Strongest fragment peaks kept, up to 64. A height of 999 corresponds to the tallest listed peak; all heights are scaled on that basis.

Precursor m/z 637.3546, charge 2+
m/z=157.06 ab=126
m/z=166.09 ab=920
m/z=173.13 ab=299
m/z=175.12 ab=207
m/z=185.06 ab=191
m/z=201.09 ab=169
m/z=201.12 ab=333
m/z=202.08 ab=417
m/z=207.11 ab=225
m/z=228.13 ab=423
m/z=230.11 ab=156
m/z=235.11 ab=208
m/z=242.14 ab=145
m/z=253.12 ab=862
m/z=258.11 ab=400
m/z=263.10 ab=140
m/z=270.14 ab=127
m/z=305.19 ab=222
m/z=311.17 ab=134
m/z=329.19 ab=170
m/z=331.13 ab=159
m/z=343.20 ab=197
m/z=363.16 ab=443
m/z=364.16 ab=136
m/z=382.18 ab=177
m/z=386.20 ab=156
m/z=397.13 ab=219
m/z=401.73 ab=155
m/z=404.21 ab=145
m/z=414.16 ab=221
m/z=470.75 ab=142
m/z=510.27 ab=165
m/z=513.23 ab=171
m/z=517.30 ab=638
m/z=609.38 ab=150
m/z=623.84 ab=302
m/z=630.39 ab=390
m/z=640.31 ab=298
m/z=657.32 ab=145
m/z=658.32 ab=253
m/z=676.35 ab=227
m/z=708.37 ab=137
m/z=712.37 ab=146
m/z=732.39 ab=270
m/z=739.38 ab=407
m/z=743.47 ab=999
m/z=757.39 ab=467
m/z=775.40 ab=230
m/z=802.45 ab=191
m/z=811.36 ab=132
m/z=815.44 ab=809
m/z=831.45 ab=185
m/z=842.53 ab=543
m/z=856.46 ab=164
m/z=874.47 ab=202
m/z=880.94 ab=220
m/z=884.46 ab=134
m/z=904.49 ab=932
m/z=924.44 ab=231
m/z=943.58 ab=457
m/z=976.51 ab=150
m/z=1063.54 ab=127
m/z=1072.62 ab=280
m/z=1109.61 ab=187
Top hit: SNETVIILQEK
Assignment confidence: 0.99
Formula: C55H96N14O20
Calculated monoisotopic mass: 1272.6925 Da
Intensity explained: 26%
Backbone bonds with an ion: 7 of 10
Explained peaks:
404.21: y3
517.30: y4
630.39: y5
743.47: y6
842.53: y7
943.58: y8
1072.62: y9
202.08: b2
331.13: b3
386.20: y3-H2O
185.06: b2-NH3
414.16: b4-H2O
513.23: b5-H2O

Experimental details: The material is from Arabidopsis thaliana. Arabidopsis cell cultures expressing GSrhino-tagged baits; GSrhino affinity pull-down, on-bead tryptic digestion; LC-MS/MS on Q Exactive; NSAF-based filtering against a control AP-MS dataset. The sample: material: cell suspension culture; extract: GSrhino affinity purification, on-bead digest. The enzyme used for digestion was trypsin. Data were collected on Q Exactive.